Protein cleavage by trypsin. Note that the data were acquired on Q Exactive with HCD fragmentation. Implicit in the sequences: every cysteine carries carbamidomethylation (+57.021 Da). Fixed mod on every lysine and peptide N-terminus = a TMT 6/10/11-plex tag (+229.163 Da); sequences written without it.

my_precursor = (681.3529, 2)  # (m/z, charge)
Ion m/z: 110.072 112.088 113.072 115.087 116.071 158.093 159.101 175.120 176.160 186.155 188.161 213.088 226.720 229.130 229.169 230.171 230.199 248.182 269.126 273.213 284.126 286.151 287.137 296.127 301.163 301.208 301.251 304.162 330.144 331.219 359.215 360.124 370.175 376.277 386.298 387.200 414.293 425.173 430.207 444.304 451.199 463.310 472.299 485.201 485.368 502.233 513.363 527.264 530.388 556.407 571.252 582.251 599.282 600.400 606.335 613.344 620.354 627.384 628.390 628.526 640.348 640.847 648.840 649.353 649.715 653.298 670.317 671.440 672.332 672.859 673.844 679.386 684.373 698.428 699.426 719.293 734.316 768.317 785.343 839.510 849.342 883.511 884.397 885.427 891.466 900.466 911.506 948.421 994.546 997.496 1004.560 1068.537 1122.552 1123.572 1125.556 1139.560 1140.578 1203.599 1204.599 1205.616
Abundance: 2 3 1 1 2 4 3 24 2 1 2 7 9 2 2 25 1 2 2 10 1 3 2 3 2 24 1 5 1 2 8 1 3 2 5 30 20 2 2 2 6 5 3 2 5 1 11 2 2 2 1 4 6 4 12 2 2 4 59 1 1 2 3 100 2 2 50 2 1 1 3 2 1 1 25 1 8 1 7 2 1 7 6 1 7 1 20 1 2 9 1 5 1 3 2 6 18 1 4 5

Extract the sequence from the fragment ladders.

Given a precursor m/z of 681.3529 and a charge of 2+, the neutral mass equals 1360.691 Da.

From the C-terminus, the y series, with water plus one proton (19.018) as its origin:
y1 175.120: +156.102 = R
y2 304.162: +129.042 = E
y3 451.199: +147.037 = M(+15.99)
y? 734.316: +283.117 = tentatively P + W, order unknown
y? 849.342: +115.026 = D
y? 948.421: +99.079 = V
Step from the last y ion to MH+: 413.28 = tentatively A + L/I, after taking off the terminal +229.16, order unknown

b series, N-terminal residue first, counted from a proton (1.007):
b1 301.208: +300.201 = A with the terminal +229.16
b2 414.293: +113.085 = L/I
b3 513.363: +99.070 = V
b4 628.390: +115.027 = D
b5 699.426: +71.036 = A
b7 911.506: +212.080 = tentatively D + P, order unknown
Final b -> MH+ less water: 432.18 = a stretch of undetermined residues

That gives ALVDA[212.080]M[Oxidation]ER; these steps do not settle the rest. Leu and Ile weigh the same, so both are written L.

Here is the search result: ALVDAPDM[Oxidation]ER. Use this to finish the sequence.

212.080 Da is PD, whose residues add up to 212.080.
The whole peptide comes to 1360.686 Da, against 1360.691 measured.

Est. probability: 90%
Ion assignments: 175.120 = y1, 304.162 = y2, 451.199 = y3, 734.316 = y6, 849.342 = y7, 425.173 = y7 2+, 948.421 = y8, 301.208 = b1, 414.293 = b2, 513.363 = b3, 628.390 = b4, 699.426 = b5, 911.506 = b7, 158.093 = y1-NH3, 286.151 = y2-H2O, 287.137 = y2-NH3, 387.200 = y3-CH4SO, 502.233 = y4-CH4SO, 599.282 = y5-CH4SO, 670.317 = y6-CH4SO, 785.343 = y7-CH4SO, 997.496 = y9-CH4SO, 994.546 = b8-CH4SO, 1123.572 = b9-CH4SO, 273.213 = a1, 386.298 = a2, 485.368 = a3, 600.400 = a4, 671.440 = a5, 883.511 = a7, 649.353 = prec-CH4SO 2+, 284.126 = int(DAP), 360.124 = int(PDM[Oxidation]), 112.088 = immonium R-NH3, 230.171 = tag ion